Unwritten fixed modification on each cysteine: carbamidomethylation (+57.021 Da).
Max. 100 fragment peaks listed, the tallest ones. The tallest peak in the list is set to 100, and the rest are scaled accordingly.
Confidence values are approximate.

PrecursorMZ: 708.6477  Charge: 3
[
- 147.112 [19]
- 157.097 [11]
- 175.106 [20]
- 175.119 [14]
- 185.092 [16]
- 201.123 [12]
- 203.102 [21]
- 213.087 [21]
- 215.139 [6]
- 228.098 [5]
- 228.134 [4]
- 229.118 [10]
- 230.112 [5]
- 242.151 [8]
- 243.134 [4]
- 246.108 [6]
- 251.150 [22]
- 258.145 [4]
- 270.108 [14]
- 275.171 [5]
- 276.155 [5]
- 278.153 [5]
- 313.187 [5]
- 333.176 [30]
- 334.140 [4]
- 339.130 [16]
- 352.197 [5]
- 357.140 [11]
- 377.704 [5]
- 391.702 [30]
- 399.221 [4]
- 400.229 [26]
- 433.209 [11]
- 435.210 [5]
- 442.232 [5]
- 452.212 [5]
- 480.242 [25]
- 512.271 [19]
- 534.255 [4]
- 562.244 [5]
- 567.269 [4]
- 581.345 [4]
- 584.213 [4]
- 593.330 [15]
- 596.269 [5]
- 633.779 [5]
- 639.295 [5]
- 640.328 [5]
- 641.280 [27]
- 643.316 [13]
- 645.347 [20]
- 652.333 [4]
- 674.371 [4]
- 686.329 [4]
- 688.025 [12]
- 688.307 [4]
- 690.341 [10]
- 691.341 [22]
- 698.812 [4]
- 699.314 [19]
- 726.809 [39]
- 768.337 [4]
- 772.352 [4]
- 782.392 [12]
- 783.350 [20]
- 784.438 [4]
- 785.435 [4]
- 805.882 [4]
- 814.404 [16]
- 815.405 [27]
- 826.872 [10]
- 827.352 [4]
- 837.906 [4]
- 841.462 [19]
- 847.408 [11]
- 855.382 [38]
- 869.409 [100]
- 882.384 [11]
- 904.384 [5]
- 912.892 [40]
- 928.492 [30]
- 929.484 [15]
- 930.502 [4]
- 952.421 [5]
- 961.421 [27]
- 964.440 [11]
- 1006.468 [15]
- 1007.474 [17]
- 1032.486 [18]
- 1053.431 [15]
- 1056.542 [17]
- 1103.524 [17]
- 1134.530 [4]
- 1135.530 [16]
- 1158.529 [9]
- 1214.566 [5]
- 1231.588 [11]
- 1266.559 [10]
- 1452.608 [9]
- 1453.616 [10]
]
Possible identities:
* TTPDGSIGEMEHPENEPAGR, probability 99%
Modified residues: none; Elemental formula: C86H134N26O35S; Monoisotopic mass: 2122.9226 Da; Error: -0.6 ppm; Bond coverage: 14 of 19; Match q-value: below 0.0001; Source protein: Protocadherin 1 (Pcdh1, E0CXD4); Species: Mus musculus
Assignments:
175.106,a2
175.119,y1
185.092,b2-H2O
203.102,b2
258.145,int(GSI)
270.108,int(PDG)
357.140,int(PDGS)
400.229,y4
435.210,y8++
633.779,y11++
641.280,y18+++
643.316,y6
726.809,y13++
772.352,y7
783.350,y14++
826.872,y15++
855.382,y16++
869.409,y8
904.384,y17-NH3++
912.892,y17++
952.421,y18-H2O++
961.421,y18++
1006.468,y9
1007.474,y9 iso1
1135.530,y10
1266.559,y11
1452.608,y13
1453.616,y13 iso1

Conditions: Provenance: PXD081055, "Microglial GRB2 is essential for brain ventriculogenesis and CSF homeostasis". The sample was taken from Mus musculus. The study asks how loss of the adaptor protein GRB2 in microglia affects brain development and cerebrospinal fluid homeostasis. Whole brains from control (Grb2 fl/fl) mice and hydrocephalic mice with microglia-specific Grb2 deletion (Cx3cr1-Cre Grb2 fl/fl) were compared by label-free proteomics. Whole brain lysed in RIPA, reduced, alkylated, chloroform/methanol precipitated, LysC/trypsin digested, C18 desalted; nanoLC (nanoACQUITY C18, 180 min gradient) on Q Exactive Plus, data-dependent top-20 HCD, label-free quantification. Recorded for this sample: material: whole brain; genotype: microglia-specific Grb2 knockout (Cx3cr1-Cre Grb2 fl/fl); health: hydrocephalus. Digestion was done with trypsin. MS2 spectra: HCD, acquired on Q Exactive Plus.